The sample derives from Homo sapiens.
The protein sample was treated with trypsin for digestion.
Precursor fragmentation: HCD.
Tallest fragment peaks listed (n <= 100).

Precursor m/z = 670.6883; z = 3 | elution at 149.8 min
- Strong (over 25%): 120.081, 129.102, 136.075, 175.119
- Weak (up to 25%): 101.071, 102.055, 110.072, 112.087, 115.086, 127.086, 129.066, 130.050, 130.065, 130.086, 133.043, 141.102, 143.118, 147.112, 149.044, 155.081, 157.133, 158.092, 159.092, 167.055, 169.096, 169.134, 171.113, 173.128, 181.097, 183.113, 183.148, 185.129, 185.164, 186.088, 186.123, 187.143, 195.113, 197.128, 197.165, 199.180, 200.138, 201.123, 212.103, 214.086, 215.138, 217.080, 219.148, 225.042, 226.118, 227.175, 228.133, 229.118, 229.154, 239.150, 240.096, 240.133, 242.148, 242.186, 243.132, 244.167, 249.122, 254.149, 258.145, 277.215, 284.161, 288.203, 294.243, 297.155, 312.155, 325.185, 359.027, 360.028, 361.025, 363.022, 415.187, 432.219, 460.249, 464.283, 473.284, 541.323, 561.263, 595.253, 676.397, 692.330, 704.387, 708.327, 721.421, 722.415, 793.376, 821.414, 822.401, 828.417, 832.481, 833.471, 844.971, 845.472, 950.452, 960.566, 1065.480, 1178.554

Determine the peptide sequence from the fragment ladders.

Converting the precursor at m/z 670.6883 (3+) to neutral mass gives 2009.043 Da.

Series: y; read from: C-terminus; start: water plus a proton (19.018):
y1 175.119: +156.101 = R
y3 432.219: +257.100 = a gap that could be A + W, or C(+57.02) + P, or E + Q
y4 561.263: +129.044 = E
y5 708.327: +147.064 = F
y6 821.414: +113.087 = L/I
y7 950.452: +129.038 = E
y8 1065.480: +115.028 = D
y9 1178.554: +113.074 = L/I
End of the y ladder to MH+: 831.50 = an unresolved gap

b series (read from the N-terminus; start 1.007, a proton):
b? 541.323: +540.316 = an unresolved gap
b? 704.387: +163.064 = Y
b? 832.481: +128.094 = K

What the steps support is <gap 540.316>YKLDELFE<gap 257.100>R; they leave the rest open. Each L may be isoleucine.

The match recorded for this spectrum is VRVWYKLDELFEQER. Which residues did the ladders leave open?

VRVW accounts for the 540.316 gap (calc. 540.317).
QE accounts for the 257.100 gap (calc. 257.101).
The whole peptide comes to 2009.037 Da, against 2009.043 measured.

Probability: 0.99
Peak assignments: b_2-NH3++ 120.081, immonium Y 136.075, y_1 175.119, y_5 708.327, b_6 832.481, b_5 704.387, y_8 1065.480, immonium Q 101.071, y_4 561.263, immonium E 102.055, y_6 821.414, b_2-NH3 239.150, b_4 541.323, b_7-H2O++ 464.283, b_7++ 473.284, y_7 950.452, y_1-NH3 158.092, y_12++ 828.417, y_3 432.219, immonium W 159.092, y_9 1178.554, immonium R-NH3 112.087, y_3-NH3 415.187